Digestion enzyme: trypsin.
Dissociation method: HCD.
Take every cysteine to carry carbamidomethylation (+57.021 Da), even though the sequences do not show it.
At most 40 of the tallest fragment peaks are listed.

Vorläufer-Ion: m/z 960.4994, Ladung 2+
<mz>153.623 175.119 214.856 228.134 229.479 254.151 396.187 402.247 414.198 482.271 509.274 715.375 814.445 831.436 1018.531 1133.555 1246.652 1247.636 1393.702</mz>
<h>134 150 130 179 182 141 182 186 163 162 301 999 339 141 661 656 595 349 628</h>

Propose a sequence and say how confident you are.
EGINIFLDGFVPTDNLR
P(correct): 99%
Lower-ranked matches: none

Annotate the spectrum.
{"175.119": "y1 +R", "402.247": "y3 +NL", "715.375": "y6 +PTD", "814.445": "y7 +V", "1018.531": "y9 +GF", "1133.555": "y10 +D", "1246.652": "y11 +L", "1393.702": "y12 +F", "414.198": "b4", "396.187": "b4-18", "509.274": "b5-18", "228.134": "int(IN)"}

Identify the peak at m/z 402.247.
The signal at m/z 402.247 corresponds to y3, namely the last 3 residues (NLR), charge 1+.